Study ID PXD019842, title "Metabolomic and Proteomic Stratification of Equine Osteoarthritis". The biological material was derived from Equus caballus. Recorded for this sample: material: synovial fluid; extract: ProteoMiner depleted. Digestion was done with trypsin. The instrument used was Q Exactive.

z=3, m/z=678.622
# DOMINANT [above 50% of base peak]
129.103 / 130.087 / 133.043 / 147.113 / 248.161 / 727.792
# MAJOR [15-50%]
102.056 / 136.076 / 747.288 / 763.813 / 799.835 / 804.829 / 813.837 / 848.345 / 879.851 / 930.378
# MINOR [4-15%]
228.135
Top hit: C[+39.9949]NRGFEYSERGDATC[+57.0215]TK [35%]; else something else [65%]
Neutral mass: 2032.844 Da
Marked peaks: 102.056 is immonium E, 129.103 is y1-H2O, 130.087 is y1-NH3, 133.043 is immonium C(cam), 136.076 is immonium Y, 147.113 is y1, 248.161 is y2, 727.792 is b12^2+, 747.288 is b6, 804.829 is b14-H2O^2+, 813.837 is b14^2+